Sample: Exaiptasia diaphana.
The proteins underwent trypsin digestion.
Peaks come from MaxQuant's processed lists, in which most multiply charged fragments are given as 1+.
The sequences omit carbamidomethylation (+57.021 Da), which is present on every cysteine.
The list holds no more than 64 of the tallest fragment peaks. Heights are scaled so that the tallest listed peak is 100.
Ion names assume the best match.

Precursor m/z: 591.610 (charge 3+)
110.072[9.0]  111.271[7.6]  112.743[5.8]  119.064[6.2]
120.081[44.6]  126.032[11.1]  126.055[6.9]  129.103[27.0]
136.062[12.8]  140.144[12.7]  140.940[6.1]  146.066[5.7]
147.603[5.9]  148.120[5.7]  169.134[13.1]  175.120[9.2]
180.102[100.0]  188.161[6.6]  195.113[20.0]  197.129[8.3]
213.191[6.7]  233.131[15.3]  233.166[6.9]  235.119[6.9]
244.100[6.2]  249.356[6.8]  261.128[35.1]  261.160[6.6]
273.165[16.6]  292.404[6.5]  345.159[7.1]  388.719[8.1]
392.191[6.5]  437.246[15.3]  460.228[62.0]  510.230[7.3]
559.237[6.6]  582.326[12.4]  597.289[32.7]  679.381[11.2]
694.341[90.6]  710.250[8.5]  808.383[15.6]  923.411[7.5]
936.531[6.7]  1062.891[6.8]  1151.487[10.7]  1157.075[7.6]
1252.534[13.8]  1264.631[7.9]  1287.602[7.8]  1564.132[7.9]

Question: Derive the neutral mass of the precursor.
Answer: With 1.00728 as the proton mass, (m/z − 1.00728) × 3 = 1771.808 Da.

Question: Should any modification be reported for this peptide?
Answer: Yes, this peptide carries oxidation on M2.

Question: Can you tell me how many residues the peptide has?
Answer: It contains 15 residues.

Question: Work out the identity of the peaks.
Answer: [(175.120, "y1"), (460.228, "y4"), (597.289, "y5"), (694.341, "y6"), (808.383, "y7"), (923.411, "y8"), (1151.487, "y10"), (261.128, "b2"), (510.230, "y9-H2O++"), (197.129, "b2-CH4SO"), (233.131, "a2"), (233.166, "internal LF-CO"), (235.119, "internal PH"), (261.160, "internal LF"), (110.072, "H immonium"), (120.081, "F immonium")]

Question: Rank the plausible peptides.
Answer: IM(+15.99)LFTNNDNPHGNNR, probability 99%

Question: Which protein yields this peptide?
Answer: Ku domain-containing protein (A0A913WWF0), residues 109 to 123.

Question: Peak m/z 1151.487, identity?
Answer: That peak, m/z 1151.487, is y10: the last 10 residues (NNDNPHGNNR), charge 1+.

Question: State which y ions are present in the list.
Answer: y1, y4, y5, y6, y7, y8 and y10.